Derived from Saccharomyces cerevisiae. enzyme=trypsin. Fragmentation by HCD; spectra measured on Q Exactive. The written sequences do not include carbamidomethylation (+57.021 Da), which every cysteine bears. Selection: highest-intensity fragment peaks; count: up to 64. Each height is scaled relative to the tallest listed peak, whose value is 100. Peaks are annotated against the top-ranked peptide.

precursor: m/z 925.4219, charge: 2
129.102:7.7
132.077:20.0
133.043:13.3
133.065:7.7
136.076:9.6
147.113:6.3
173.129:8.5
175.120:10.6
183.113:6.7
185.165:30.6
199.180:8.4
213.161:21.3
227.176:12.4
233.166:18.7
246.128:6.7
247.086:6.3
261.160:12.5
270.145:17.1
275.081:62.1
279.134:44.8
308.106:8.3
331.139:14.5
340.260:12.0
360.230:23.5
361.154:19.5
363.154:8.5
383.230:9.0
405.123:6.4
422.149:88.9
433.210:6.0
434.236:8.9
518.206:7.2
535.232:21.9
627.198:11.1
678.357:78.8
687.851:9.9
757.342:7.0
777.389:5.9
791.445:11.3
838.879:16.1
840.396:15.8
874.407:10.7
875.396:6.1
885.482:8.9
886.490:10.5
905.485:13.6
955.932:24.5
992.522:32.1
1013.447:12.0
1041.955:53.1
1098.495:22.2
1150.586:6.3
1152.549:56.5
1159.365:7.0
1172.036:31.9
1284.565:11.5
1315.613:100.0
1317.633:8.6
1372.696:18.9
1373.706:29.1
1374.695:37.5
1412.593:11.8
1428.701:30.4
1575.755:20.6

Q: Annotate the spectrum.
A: y1 175.120 | y4 434.236 | y6 678.357 | y7 791.445 | y8 905.485 | y9 992.522 | y10 1152.549 | y11 1315.613 | y12 1428.701 | y13 1575.755 | b2 275.081 | b3 422.149 | b4 535.232 | b3-NH3 405.123 | b4-NH3 518.206 | a2 247.086 | internal-FI-CO 233.166 | internal-FI 261.160 | internal-CF 308.106 | internal-PFST 433.210 | immonium C(cam) 133.043 | immonium Y 136.076

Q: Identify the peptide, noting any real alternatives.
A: NCFIYCSNLPFSTAR (confidence 0.99)

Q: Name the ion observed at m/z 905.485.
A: The peak at m/z 905.485 comes from y8, that is, the last 8 residues (NLPFSTAR), charge 1+.

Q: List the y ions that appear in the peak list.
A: y1, y4, y6, y7, y8, y9, y10, y11, y12 and y13.

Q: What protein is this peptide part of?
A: Serine/arginine (SR)-type shuttling mRNA binding protein GBP2 (GBP2, P25555), residues 348 to 362.